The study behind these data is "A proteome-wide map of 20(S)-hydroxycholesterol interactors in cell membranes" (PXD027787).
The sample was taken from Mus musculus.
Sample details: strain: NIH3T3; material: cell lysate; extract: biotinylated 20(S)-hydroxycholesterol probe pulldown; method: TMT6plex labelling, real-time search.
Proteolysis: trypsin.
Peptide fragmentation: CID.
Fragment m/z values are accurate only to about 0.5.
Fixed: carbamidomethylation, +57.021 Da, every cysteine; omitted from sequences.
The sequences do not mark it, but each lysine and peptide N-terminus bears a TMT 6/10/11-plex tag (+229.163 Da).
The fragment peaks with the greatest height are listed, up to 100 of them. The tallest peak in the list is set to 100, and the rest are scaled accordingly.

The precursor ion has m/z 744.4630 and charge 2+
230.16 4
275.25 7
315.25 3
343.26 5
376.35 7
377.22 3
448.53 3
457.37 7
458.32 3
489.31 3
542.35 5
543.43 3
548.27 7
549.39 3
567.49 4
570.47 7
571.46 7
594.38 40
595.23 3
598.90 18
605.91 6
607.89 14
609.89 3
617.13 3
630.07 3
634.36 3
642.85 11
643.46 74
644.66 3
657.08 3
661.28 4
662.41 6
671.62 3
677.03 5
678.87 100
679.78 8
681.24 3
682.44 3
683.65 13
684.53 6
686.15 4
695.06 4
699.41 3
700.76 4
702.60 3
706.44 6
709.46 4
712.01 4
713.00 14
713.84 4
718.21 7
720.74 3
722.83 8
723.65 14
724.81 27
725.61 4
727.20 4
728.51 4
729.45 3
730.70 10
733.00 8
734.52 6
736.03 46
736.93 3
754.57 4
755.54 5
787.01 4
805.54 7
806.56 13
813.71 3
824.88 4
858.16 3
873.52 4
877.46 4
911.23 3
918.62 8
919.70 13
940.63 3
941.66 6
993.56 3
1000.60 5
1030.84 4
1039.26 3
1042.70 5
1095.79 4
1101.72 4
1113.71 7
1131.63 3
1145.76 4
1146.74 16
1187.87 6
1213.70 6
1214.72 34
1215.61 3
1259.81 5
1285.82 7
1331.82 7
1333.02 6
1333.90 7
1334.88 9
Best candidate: INILAGETAK
Certainty: fairly high
Modified residues: only the fixed ones
Formula: C61[13C]8H120N14[15N]2O19
Calculated mass: 1486.9125 Da
Error: -0.7 ppm
Protein: UbiA prenyltransferase domain-containing protein 1 (Ubiad1, Q9DC60)
Species: Mus musculus
Measured neutral mass: 1486.911 Da
Order taken from the database: G6-E7, T8-A9
Peak identities:
315.25 → a1
343.26 → b1
376.35 → y1
457.37 → b2
542.35 → a3
570.47 → b3
683.65 → b4
684.53 → b4+i
734.52 → y5
754.57 → b5
805.54 → y6
918.62 → y7
940.63 → b7
1145.76 → y9